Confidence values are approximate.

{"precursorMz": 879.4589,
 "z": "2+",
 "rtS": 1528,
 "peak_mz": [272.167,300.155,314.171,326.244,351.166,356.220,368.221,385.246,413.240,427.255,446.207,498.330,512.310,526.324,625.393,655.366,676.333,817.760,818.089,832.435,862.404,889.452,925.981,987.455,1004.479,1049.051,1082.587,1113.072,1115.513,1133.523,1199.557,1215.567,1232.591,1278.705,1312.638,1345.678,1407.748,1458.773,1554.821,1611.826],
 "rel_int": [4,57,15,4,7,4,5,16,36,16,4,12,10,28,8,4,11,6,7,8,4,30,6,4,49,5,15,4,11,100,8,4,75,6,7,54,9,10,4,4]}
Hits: {"VEALAMAADGWPSRRK": "90%"}
Modifications: none
Mass error: -0.6 ppm
Explained intensity: 31%
Measured neutral mass: 1756.903 Da
Order taken from the database: V1-A3, A5-W11, P12-R15
Explained peaks:
1345.678 → y12
1458.773 → y13
300.155 → b3
413.240 → b4
1115.513 → b11
1611.826 → b15
625.393 → y5-H2O
385.246 → a4
314.171 → int(EAL)

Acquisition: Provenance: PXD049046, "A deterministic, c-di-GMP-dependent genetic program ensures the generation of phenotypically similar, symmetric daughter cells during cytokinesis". The sample comes from Myxococcus xanthus. The study asks how the diguanylate cyclase DmxA is recruited to the cell division site in Myxococcus xanthus and how its cytokinesis-timed c-di-GMP burst yields phenotypically similar daughter cells. Proximity labelling with miniTurbo-tagged baits (DmxA, FtsK) versus an sfGFP-miniTurbo control was used in cephalexin-treated cells to find divisome partners. Digestion protease: trypsin. The fragmentation method was HCD, and the measurements were made on Orbitrap Exploris 480.